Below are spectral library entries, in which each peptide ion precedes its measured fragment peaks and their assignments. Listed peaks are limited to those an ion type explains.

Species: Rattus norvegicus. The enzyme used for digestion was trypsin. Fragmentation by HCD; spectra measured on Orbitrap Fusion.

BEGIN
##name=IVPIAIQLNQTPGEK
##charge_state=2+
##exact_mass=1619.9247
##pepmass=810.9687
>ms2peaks
127.0864 (533) int PG-CO
129.1022 (759) y1-H2O
147.1129 (748) y1
155.0817 (791) int PG
183.1491 (5161) int PI-CO
185.1650 (2873) a2
211.1435 (3586) int PI
213.1598 (1056) b2
282.1808 (5004) int PIA
284.1239 (357) int PGE
310.2161 (490) b3
395.2633 (2422) int PIAI
412.2182 (399) y4-H2O
430.2292 (4892) y4
494.3364 (883) b5
513.2731 (446) y5-H2O
523.3273 (1645) int PIAIQ
531.2772 (1548) y5
607.4258 (387) b6
636.4053 (915) int PIAIQL
659.3387 (507) y6
695.8833 (466) y13-H2O^2+
696.3862 (1106) y13-NH3^2+
696.8834 (1133) y13-NH3^2+ isotope
704.8928 (9999) y13^2+
773.3752 (2539) y7
886.4637 (3134) y8
996.5054 (633) y9-H2O
997.5008 (1704) y9-NH3
1014.5224 (4389) y9
1127.5978 (4753) y10
1181.6091 (547) y11-NH3
1198.6403 (5898) y11
1408.7772 (2849) y13
END
Est. probability: 0.99

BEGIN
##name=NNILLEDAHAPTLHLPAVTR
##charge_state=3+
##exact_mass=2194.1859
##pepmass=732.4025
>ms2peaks
110.0711 (2115) H immonium
175.1191 (524) y1
199.1803 (288) int IL-CO
200.1390 (386) int NI-CO
201.0984 (661) a2
209.1031 (659) int AH
211.0822 (217) b2-H2O
212.0662 (1838) b2-NH3
227.1760 (327) int IL
228.1342 (294) int NI
229.0930 (9999) b2
251.1503 (282) int LH
276.1674 (194) y2
314.1816 (749) a3
325.1503 (970) b3-NH3
341.2175 (201) int NIL
342.1768 (5737) b3
395.1657 (398) int DAHA
397.2375 (469) y7^2+
438.2341 (554) b4-NH3
453.1735 (335) int EDAH
455.2599 (1095) b4
543.3251 (6127) y5
551.3181 (189) b5-NH3
552.8298 (920) y10^2+
568.3491 (218) b5
588.3482 (896) y11^2+
618.6813 (290) y17^3+
619.0128 (369) y17^3+ isotope
656.4059 (1753) y6
656.8759 (1295) y12^2+
692.3962 (1621) y13^2+
726.7289 (691) p-NH3^3+
749.9095 (1442) y14^2+
761.8836 (241) b14-NH3^2+
762.3870 (275) b14-NH3^2+ isotope
770.4001 (732) b14^2+
793.4675 (1460) y7
805.4275 (597) y15-H2O^2+
814.4292 (3300) y15^2+
861.9684 (249) y16-H2O^2+
870.9733 (5873) y16^2+
906.5594 (285) y8
918.5139 (345) y17-H2O^2+
919.0081 (501) y17-NH3^2+
927.5148 (7568) y17^2+
975.5401 (228) y18-NH3^2+
984.0571 (1743) y18^2+
1087.6183 (216) y10-NH3
1091.5414 (319) b10
1104.6519 (6938) y10
1175.6877 (2121) y11
1312.7410 (691) y12
1385.6996 (208) b13-NH3
1402.7391 (434) b13
END
Est. probability: 0.99

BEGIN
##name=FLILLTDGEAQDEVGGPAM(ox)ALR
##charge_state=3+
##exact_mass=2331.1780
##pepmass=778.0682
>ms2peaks
120.0808 (3491) F immonium
175.1192 (652) y1
199.1814 (393) int LI-CO
200.1033 (373) int AQ
227.1757 (545) int LI
233.1647 (1529) a2
245.0763 (1211) int DE
261.1595 (3293) b2
315.1301 (414) int AQD
337.6873 (2395) y6^2+
366.1978 (502) y7^2+
373.1384 (502) int QDE
374.2435 (2473) b3
394.7076 (696) y8^2+
444.2429 (373) y9^2+
459.3316 (478) a4
487.3264 (2038) b4
506.2753 (489) y4
577.3131 (665) y5
600.4127 (983) b5
610.3684 (560) y6-CH4SO
667.3873 (854) y7-CH4SO
674.3626 (1897) y6
683.4525 (357) b6-H2O
724.4086 (3225) y8-CH4SO
731.3887 (1974) y7
788.4094 (9999) y8
823.4827 (872) y9-CH4SO
887.4810 (2237) y9
1002.5624 (873) b9
1016.5195 (656) y10
1067.5536 (398) y11-CH4SO
1073.5806 (537) b10
1131.5518 (1161) y11
1242.5732 (382) y12-NH3
1445.7092 (395) b13
END
Est. probability: 0.99

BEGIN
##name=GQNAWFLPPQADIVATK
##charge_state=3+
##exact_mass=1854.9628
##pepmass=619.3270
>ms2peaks
120.0805 (2959) F immonium
129.1023 (658) y1-H2O
147.1131 (959) y1
159.0916 (1741) W immonium
169.0607 (877) b2-NH3
186.0870 (2191) b2
323.1735 (596) int PPQ
334.1564 (618) int WF
354.1389 (508) b4-NH3
371.1648 (611) b4
372.1656 (836) int NAW
418.2596 (590) y4
471.7674 (2167) y9^2+
511.2849 (647) y10-H2O^2+
520.2927 (9999) y10^2+
687.2838 (867) b6-NH3
704.3146 (1365) b6
717.4137 (1202) y7
817.3906 (1107) b7
828.4313 (748) y8-NH3
845.4671 (719) y8
942.5226 (3811) y9
1039.5782 (3691) y10
END
Est. probability: 0.99